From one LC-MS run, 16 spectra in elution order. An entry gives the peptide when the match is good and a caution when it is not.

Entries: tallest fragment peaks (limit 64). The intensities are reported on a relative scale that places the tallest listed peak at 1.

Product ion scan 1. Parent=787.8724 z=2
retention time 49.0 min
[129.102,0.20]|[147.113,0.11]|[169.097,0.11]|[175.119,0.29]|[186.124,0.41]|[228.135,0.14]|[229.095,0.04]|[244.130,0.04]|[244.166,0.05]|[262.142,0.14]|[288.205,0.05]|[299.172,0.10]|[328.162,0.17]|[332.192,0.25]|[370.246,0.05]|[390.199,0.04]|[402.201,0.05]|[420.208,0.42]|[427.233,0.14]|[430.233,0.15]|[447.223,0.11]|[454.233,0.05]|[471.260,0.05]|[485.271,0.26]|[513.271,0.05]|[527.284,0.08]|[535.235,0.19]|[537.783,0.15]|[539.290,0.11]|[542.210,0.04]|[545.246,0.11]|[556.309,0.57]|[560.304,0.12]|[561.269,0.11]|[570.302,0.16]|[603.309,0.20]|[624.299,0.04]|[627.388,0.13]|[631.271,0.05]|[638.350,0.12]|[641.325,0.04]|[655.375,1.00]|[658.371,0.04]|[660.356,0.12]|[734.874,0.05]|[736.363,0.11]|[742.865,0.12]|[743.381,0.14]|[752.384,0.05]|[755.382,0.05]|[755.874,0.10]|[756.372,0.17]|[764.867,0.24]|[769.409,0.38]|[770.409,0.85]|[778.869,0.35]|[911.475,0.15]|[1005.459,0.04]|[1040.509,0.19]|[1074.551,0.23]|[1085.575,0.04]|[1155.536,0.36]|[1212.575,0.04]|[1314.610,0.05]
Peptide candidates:
1. RGQVEGQGVEDGTS[Formyl]K, 90%
Precursor error: -1.9 ppm
Matched peaks:
ion	m/z
y_1-H2O	129.102
y_1	147.113
y_2-H2O	244.130
y_2	262.142
y_4-H2O	402.201
y_4	420.208
y_5	535.235
b_5	570.302
b_7	755.382
precursor-H2O++	778.869
b_9	911.475
y_10	1005.459
b_10	1040.509
b_11	1155.536
b_12	1212.575

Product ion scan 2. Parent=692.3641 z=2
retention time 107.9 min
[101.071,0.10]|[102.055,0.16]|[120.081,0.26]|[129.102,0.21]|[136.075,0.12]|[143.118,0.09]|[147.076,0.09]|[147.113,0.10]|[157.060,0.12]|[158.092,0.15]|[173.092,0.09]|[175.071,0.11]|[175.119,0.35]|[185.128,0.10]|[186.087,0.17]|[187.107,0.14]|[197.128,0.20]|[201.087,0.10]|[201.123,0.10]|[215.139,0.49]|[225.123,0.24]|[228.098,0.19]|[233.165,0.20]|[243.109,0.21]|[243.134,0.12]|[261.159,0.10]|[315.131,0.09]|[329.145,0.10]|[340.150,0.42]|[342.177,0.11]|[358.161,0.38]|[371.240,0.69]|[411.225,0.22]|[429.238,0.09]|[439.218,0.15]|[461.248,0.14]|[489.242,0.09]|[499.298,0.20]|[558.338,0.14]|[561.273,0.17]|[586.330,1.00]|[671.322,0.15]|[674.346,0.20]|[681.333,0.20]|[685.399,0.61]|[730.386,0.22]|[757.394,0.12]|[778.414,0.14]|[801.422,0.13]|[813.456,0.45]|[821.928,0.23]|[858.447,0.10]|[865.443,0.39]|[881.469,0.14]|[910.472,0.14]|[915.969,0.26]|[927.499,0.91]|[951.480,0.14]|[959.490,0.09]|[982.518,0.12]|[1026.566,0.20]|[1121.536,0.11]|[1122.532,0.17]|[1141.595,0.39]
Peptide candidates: unknown

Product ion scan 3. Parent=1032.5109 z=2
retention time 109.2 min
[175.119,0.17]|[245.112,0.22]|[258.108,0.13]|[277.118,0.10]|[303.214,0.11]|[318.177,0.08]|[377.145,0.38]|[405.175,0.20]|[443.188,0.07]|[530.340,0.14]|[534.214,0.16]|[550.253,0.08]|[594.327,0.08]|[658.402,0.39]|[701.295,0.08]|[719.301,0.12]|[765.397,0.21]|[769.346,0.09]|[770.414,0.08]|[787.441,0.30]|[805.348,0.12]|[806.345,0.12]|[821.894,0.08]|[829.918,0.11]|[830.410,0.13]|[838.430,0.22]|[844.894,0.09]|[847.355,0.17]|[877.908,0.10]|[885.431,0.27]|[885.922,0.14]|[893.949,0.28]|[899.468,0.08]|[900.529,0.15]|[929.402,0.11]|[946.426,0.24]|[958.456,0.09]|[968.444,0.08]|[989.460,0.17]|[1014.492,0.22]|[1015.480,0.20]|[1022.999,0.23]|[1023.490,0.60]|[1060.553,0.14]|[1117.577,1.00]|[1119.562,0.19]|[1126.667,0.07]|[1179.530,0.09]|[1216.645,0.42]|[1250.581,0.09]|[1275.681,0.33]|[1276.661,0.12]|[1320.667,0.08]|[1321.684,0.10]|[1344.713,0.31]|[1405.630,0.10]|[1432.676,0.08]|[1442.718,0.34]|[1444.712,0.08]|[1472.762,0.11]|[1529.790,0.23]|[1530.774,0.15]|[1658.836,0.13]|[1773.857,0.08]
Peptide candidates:
1. FEQEGQQVGC[Carbamidomethyl]IEGANLRK at M+1, 90%
Matched peaks:
ion	m/z
internal-EQ	258.108
b_2	277.118
y_2	303.214
b_3	405.175
internal-QEGQ	443.188
y_4	530.340
b_4	534.214
y_6	658.402
b_6-H2O	701.295
b_6	719.301
y_14++	765.397
y_7-NH3	770.414
y_7	787.441
y_15++	829.918
b_7	847.355
y_16-NH3++	885.431
y_16++	893.949
y_8	900.529
b_8-NH3	929.402
b_8	946.426
y_17++	958.456
precursor-H2O++	1022.999
precursor-NH3++	1023.490
y_9	1060.553
y_10	1117.577
y_11	1216.645
y_12	1344.713
y_13	1472.762
y_14	1529.790
y_15	1658.836

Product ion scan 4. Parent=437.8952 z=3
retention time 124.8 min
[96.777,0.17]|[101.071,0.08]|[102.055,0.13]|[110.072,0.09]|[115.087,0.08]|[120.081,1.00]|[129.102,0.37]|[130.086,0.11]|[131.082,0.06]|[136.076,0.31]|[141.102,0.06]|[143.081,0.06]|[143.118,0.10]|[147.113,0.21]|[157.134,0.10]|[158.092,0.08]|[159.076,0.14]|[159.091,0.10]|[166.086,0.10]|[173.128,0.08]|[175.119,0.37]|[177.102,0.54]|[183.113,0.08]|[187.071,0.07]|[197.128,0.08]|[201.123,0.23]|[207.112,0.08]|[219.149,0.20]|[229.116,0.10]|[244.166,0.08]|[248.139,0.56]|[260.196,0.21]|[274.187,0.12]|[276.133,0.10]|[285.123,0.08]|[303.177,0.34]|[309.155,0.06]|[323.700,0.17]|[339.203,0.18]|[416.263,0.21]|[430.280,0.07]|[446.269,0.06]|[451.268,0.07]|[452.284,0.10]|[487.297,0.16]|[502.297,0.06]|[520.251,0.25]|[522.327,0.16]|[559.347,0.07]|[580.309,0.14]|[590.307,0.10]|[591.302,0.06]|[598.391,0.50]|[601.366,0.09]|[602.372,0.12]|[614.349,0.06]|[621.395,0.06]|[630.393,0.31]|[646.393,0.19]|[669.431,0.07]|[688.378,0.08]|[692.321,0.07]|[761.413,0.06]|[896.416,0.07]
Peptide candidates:
1. FSDKEFAAIGAR, 70%
2. GTC[Carbamidomethyl]RAYRDALK at M+1, 5%
More than one sequence is compatible with the scan.
Matched peaks (best match):
ion	m/z
imm(E)	102.055
imm(F)	120.081
y_1-NH3	158.092
y_1	175.119
a_2	207.112
y_3	303.177
y_4	416.263
y_5	487.297
y_7-NH3	688.378
b_8	896.416

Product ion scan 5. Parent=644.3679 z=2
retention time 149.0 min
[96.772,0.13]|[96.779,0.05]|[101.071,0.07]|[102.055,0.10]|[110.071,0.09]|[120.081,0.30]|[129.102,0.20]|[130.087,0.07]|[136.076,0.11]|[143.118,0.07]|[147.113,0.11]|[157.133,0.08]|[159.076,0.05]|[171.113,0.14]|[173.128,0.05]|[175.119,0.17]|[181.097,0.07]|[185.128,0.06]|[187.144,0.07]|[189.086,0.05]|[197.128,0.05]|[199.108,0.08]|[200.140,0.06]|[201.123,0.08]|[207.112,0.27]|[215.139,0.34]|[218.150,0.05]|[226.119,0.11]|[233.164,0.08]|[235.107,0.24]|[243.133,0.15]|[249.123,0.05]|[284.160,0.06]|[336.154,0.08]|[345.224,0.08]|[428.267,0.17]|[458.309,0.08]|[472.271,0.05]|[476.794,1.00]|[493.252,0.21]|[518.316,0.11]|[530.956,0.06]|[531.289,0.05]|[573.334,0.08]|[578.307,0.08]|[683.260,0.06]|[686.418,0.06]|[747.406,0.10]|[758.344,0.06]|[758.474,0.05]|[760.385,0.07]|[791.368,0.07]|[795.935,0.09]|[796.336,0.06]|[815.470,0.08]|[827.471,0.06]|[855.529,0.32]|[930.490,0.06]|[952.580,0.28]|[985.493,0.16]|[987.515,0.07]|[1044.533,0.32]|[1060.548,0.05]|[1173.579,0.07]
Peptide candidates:
1. GTLTVITGPSGVGK at M+1, 20%
2. GTVTIISGPTGVGK at M+1, 15%
More than one sequence is compatible with the scan.
Matched peaks (best match):
ion	m/z
y_1-H2O	129.102
y_1-NH3	130.087
y_1	147.113
b_2	159.076
b_5	472.271
b_7	686.418
y_9	815.470

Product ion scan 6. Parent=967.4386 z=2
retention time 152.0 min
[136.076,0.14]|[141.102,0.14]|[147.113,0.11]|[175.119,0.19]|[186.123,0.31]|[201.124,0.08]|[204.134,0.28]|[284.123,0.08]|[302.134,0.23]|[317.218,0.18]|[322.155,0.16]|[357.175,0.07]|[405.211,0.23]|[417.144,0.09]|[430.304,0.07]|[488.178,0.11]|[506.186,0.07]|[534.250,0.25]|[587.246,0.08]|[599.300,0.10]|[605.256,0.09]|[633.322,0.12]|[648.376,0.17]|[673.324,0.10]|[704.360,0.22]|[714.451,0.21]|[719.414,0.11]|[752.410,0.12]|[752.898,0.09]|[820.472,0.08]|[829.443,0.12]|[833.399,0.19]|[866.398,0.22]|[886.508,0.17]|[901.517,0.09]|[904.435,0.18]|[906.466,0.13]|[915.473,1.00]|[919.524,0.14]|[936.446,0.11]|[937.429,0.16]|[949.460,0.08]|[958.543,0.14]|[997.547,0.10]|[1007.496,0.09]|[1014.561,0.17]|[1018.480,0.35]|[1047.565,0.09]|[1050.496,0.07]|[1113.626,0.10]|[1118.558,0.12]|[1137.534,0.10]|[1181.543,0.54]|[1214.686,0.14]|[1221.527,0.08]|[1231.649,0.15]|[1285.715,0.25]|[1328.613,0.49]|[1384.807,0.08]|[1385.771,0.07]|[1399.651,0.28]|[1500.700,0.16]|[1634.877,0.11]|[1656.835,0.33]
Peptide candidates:
1. VSDMTAFYNAEAVEGGSGK at M+1, 99%
Matched peaks:
ion	m/z
imm(Y)	136.076
y_1	147.113
y_2-H2O	186.123
y_2	204.134
b_3-H2O	284.123
b_3	302.134
internal-AVEG	357.175
y_5	405.211
y_6	534.250
b_6-H2O	587.246
b_6	605.256
y_7	633.322
y_8	704.360
y_9	833.399
y_10	904.435
y_11	1018.480
y_12	1181.543
y_13	1328.613
y_14	1399.651
y_15	1500.700

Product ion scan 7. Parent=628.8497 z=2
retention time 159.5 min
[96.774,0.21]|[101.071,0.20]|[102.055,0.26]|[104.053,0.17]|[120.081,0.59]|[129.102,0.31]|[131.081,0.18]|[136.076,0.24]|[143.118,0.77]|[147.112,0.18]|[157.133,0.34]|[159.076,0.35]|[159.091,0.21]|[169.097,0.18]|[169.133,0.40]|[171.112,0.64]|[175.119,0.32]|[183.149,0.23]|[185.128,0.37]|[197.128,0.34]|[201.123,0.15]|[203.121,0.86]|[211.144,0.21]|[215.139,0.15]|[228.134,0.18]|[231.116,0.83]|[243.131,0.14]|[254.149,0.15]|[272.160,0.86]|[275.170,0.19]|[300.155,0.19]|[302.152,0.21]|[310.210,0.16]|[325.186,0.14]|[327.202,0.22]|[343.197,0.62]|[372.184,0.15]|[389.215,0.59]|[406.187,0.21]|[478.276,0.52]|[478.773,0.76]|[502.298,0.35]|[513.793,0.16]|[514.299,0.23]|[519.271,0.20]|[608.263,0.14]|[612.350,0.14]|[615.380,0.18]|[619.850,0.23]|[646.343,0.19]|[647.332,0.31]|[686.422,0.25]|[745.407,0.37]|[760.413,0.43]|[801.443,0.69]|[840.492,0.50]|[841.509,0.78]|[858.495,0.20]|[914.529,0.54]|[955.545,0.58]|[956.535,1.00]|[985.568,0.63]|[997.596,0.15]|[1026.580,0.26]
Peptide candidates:
1. MVAPIVEE[Carbamidomethyl]IAK, 40%
2. MVAPIVE[Carbamidomethyl]EIAK, 30%
Same sequence; the site is what is uncertain.
Matched peaks (best match):
ion	m/z
imm(E)	102.055
imm(M)	104.053
y_1-H2O	129.102
y_1	147.112
y_2-NH3	201.123
a_2	203.121
b_2	231.116
b_3	302.152
internal-PIV	310.210
y_8++	478.276
y_9++	513.793
y_5	646.343
y_6	745.407
y_7	858.495
y_8	955.545
y_9	1026.580

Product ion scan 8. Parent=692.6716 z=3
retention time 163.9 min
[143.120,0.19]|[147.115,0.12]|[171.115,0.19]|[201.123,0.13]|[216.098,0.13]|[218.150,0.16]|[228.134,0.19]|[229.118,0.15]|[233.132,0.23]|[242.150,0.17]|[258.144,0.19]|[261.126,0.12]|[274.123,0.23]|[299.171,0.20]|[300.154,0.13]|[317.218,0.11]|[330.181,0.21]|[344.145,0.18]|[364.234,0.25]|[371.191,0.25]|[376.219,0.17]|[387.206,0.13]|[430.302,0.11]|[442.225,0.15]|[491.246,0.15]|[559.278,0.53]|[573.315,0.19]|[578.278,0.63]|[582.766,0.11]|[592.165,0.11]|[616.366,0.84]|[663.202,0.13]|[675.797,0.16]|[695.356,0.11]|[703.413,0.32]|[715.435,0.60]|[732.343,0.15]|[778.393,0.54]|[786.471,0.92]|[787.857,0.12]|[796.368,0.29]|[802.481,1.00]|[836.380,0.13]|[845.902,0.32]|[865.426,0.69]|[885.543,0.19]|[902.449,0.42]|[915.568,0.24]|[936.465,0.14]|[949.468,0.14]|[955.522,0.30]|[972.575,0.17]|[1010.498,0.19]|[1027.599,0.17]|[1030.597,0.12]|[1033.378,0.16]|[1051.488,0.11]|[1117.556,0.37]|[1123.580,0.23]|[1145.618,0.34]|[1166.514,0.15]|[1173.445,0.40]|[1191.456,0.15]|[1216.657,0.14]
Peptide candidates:
1. AGLEAN[Deamidated]GGSC[Carbamidomethyl]DASVAVGELVAK, 85%
Precursor error: +4.3 ppm
Matched peaks:
ion	m/z
y_1	147.115
y_2-NH3	201.123
y_2	218.150
internal-AVG	228.134
b_3	242.150
internal-ASV	258.144
internal-GLE	300.154
y_3	317.218
b_4	371.191
y_4	430.302
b_5	442.225
y_6	616.366
y_7	715.435
y_8	786.471
y_9	885.543
y_10	972.575
b_13-H2O	1173.445
b_13	1191.456

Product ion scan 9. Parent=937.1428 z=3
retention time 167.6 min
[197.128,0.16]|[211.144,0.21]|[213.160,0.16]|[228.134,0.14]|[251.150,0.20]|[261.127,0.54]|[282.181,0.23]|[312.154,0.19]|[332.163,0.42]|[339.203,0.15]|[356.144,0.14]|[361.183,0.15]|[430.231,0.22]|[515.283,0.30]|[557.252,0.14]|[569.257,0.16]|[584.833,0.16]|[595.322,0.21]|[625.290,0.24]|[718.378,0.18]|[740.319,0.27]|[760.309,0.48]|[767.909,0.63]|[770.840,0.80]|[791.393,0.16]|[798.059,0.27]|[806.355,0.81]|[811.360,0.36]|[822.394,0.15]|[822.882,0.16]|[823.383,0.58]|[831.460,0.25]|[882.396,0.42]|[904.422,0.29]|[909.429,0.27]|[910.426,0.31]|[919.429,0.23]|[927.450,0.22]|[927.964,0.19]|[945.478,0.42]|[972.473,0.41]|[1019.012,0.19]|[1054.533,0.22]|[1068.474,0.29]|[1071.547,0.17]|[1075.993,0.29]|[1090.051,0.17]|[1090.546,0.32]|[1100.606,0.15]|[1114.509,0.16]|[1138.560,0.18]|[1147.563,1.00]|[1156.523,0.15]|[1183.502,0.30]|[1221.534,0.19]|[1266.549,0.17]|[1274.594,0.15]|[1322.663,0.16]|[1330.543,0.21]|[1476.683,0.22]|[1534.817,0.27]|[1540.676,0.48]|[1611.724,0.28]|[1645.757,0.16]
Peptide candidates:
1. LVLKDKPPEDGNEVPEEFAADPLAGAS at M+1, 90%
Matched peaks:
ion	m/z
b_2	213.160
internal-PLA	282.181
internal-PLAG	339.203
internal-PEE	356.144
y_6	515.283
b_13++	718.378
b_14++	767.909
b_17++	945.478
b_18++	1019.012
b_19++	1054.533
b_20++	1090.051
b_20++ 13C	1090.546
b_21-H2O++	1138.560
b_21++	1147.563
y_13	1274.594
b_14	1534.817

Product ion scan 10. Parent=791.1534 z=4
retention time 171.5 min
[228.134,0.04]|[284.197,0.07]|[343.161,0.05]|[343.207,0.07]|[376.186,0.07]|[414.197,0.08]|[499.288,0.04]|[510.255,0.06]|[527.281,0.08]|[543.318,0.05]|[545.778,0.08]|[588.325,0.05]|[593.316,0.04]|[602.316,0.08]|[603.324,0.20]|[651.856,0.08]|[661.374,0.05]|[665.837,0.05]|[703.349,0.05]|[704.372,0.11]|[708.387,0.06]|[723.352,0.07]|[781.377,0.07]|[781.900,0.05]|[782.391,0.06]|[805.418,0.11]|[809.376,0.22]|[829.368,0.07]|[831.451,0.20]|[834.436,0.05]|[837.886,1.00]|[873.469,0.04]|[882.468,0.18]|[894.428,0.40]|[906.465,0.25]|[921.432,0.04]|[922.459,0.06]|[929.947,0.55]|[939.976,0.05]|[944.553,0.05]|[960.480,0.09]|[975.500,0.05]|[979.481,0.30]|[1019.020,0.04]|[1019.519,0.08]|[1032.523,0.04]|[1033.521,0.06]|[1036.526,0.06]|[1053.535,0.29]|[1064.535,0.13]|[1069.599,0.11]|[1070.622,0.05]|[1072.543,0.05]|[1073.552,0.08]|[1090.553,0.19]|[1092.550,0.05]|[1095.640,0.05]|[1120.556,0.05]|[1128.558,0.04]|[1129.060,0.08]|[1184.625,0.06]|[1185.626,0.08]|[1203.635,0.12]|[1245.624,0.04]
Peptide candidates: no peptide assigned

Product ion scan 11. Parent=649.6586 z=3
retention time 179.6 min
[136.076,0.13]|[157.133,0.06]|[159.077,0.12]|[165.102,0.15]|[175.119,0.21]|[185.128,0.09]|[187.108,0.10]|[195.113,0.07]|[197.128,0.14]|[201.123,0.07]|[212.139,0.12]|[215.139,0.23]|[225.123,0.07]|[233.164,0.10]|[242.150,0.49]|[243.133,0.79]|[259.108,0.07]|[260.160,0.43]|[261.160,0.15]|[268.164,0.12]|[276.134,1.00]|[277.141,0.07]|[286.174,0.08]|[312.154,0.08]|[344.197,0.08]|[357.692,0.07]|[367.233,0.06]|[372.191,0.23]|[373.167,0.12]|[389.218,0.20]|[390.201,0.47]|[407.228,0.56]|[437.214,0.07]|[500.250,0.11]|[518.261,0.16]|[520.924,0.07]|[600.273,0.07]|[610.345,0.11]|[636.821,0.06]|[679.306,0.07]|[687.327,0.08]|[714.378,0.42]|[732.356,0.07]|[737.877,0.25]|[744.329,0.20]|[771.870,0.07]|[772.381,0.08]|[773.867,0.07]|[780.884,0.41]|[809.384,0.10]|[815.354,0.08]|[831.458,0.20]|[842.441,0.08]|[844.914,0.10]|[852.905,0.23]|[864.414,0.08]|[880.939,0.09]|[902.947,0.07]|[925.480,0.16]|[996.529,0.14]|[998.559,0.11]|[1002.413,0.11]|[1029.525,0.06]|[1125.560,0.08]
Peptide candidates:
1. TGVDVTTFEASVEGHLQR at M+1, 90%
Matched peaks:
ion	m/z
b_2	159.077
y_1	175.119
b_4	373.167
y_5	610.345
y_11++	636.821
y_13++	737.877
y_15++	844.914
y_8	925.480
y_9	996.529
y_10	1125.560

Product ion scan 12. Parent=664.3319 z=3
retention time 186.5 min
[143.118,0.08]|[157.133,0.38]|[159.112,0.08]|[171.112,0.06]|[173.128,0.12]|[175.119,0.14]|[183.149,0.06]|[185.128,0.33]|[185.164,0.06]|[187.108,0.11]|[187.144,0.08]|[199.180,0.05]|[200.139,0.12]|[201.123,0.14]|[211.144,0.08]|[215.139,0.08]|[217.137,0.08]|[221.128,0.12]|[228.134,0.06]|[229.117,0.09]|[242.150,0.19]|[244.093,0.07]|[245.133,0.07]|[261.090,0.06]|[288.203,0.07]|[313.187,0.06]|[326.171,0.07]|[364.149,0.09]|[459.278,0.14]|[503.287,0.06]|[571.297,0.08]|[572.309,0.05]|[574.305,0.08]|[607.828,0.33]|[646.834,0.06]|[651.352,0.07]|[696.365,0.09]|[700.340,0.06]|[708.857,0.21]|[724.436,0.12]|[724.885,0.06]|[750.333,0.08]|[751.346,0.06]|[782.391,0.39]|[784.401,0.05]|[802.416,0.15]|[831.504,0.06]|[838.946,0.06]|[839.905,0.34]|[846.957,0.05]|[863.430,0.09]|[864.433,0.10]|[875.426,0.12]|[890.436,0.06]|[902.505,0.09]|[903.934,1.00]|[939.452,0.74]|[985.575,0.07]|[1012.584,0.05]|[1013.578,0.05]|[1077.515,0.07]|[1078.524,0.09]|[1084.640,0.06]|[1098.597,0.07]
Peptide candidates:
1. IAGADFSDALLDLDDQRR, 99%
Precursor error: -0.9 ppm
Matched peaks:
ion	m/z
a_2	157.133
y_1	175.119
b_2	185.128
internal-LD-CO	201.123
internal-LD	229.117
b_3	242.150
internal-DQ	244.093
b_4	313.187
y_3	459.278
y_9++	572.309
y_4	574.305
y_10++	607.828
y_12-NH3++	700.340
y_12++	708.857
y_13++	782.391
y_6-H2O	784.401
y_6	802.416
y_14++	839.905
y_15++	875.426
y_16++	903.934
y_17++	939.452

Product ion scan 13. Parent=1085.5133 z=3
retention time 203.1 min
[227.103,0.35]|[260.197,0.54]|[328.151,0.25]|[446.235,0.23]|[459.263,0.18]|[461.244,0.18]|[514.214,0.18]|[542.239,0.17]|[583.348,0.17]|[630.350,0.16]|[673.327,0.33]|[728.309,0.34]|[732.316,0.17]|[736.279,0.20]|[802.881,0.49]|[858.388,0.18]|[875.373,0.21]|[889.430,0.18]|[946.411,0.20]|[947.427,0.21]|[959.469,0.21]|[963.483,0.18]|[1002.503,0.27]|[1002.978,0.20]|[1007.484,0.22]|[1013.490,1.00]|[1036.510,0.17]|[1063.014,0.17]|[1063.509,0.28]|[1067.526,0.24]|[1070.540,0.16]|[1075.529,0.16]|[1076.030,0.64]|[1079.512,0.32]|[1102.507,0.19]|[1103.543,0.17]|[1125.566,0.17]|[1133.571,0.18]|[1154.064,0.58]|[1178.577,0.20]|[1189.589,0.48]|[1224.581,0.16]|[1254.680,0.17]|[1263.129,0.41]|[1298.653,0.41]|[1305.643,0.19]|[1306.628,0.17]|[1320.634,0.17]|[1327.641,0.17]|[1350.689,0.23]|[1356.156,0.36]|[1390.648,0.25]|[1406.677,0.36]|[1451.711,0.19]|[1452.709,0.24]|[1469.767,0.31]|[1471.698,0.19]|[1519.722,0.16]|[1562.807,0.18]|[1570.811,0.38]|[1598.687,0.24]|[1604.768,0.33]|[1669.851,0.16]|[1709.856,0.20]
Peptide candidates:
1. VDPETGEFAGVFSAIQPSDSDMGGREVVDIK at M+2, 90%
Matched peaks:
ion	m/z
y_2	260.197
internal-PET	328.151
internal-PETGE	514.214
b_5	542.239
b_7	728.309
y_15++	802.881
y_16-NH3++	858.388
b_8	875.373
b_9	946.411
y_19++	1002.503
y_29+++	1013.490
y_20-NH3++	1067.526
y_20++	1076.030
b_11	1102.507
y_21++	1125.566
y_22++	1154.064
y_23++	1189.589
y_24++	1263.129
y_12	1305.643
y_25++	1327.641
y_26++	1356.156
y_27++	1406.677
y_29++	1519.722
y_15	1604.768

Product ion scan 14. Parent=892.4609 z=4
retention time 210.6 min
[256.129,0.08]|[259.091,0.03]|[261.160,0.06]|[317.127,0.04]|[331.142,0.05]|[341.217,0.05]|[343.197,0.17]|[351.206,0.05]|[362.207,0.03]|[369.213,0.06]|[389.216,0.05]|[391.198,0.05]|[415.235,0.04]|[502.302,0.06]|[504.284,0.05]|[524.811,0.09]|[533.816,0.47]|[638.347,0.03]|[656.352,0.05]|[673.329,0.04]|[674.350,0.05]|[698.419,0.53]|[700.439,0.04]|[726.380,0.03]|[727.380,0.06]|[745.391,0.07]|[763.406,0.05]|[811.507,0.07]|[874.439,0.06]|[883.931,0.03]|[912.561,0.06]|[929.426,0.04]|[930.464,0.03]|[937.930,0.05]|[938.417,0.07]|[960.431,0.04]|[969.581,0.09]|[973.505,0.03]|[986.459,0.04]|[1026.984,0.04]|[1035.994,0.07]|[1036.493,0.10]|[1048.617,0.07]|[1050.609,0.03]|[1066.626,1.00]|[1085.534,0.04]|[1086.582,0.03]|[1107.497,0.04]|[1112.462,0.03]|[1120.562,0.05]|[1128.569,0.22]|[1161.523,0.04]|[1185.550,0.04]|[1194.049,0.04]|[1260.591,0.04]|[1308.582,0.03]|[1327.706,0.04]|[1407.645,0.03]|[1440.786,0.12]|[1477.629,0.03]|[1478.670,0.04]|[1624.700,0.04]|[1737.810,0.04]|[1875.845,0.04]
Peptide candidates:
1. IFTAASTAFGDDPNTHIDPVVC[Carbamidomethyl]GLPGTLPVLNQK at M+1, 90%
Matched peaks:
ion	m/z
internal-PGT	256.129
b_2	261.160
internal-VC[Carbamidomethyl]G	317.127
internal-C[Carbamidomethyl]GL	331.142
b_3	362.207
internal-LPGT	369.213
y_3	389.216
internal-FTAA	391.198
b_4-H2O	415.235
y_4	502.302
b_5	504.284
y_10-H2O++	524.811
y_10++	533.816
b_7-H2O	674.350
y_6	698.419
b_8-H2O	745.391
b_8	763.406
y_7	811.507
y_8	912.561
b_18-NH3++	929.426
b_18++	937.930
y_9	969.581
b_19++	986.459
b_20-H2O++	1026.984
b_20++	1035.994
b_20++ 13C	1036.493
y_10-H2O	1048.617
y_10	1066.626
b_21++	1085.534
b_23-NH3++	1185.550
b_23++	1194.049

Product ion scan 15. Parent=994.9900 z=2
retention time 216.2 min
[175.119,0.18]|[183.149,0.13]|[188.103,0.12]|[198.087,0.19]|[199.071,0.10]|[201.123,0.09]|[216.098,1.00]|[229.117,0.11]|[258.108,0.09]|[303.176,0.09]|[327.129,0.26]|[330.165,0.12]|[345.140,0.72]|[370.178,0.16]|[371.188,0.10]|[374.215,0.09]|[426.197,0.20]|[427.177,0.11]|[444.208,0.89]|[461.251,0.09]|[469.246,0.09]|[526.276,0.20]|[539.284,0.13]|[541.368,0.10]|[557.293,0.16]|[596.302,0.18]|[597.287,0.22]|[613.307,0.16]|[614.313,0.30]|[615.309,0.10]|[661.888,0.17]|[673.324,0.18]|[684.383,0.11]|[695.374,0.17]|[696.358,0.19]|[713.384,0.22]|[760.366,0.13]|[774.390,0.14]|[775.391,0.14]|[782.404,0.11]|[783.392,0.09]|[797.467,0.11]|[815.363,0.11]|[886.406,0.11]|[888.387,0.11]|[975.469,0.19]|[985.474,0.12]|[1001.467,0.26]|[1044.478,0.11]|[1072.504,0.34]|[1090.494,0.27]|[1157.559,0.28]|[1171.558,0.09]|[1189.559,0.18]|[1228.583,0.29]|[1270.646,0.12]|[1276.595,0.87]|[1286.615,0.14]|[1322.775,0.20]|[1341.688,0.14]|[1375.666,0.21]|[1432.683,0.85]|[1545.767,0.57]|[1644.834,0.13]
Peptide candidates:
1. NTEVLGVSVDSQFSHLAW, 99%
Precursor error: +0.7 ppm
Matched peaks:
ion	m/z
a_2	188.103
b_2-H2O	198.087
b_2-NH3	199.071
internal-EV-CO	201.123
b_2	216.098
internal-EV	229.117
b_3-H2O	327.129
internal-TEV	330.165
b_3	345.140
b_4-H2O	426.197
b_4-NH3	427.177
b_4	444.208
y_4	526.276
b_5-H2O	539.284
b_5	557.293
b_6-H2O	596.302
b_6-NH3	597.287
y_5	613.307
b_6	614.313
b_7-H2O	695.374
b_7-NH3	696.358
b_7	713.384
b_8-H2O	782.404
b_8-NH3	783.392
y_8	975.469
y_9	1090.494
y_10-H2O	1171.558
y_10	1189.559
y_11	1276.595
y_12	1375.666
y_13	1432.683
y_14	1545.767
y_15	1644.834

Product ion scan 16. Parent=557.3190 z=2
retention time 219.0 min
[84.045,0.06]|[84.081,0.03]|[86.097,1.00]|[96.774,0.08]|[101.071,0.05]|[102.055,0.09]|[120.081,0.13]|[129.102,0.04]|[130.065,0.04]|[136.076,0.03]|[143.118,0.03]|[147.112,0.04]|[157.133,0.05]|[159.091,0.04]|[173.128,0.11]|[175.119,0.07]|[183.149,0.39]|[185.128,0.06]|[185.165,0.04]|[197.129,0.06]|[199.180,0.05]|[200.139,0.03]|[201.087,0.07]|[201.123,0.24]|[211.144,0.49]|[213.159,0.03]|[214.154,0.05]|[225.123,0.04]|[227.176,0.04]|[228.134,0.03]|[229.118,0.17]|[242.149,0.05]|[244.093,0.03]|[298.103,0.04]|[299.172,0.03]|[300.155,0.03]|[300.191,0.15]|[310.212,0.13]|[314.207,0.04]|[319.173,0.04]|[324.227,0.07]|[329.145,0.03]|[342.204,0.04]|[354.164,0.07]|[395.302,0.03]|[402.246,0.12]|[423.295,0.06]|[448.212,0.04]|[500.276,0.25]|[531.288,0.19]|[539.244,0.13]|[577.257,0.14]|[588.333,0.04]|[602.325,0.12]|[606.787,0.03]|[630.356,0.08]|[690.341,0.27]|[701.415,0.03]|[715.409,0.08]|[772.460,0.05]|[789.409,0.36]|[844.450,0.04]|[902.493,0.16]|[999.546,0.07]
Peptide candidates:
1. IPIVIEESGR at M+1, 99%
Matched peaks:
ion	m/z
imm(E-H2O)	84.045
imm(L/I)	86.097
imm(E)	102.055
y_1	175.119
a_2	183.149
internal-IV-CO	185.165
b_2	211.144
internal-IV	213.159
internal-PIV	310.212
y_3	319.173
b_3	324.227
internal-VIE	342.204
a_4	395.302
b_4	423.295
y_4	448.212
y_9++	500.276
y_5	577.257
y_6	690.341
y_7	789.409
y_8	902.493
y_9	999.546

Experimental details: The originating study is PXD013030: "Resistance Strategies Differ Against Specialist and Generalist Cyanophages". Conditions of this sample: organism: Synechococcus; treatment: cyanophage infection. Proteolysis was carried out with trypsin. Instrument: Q Exactive; fragmentation: HCD.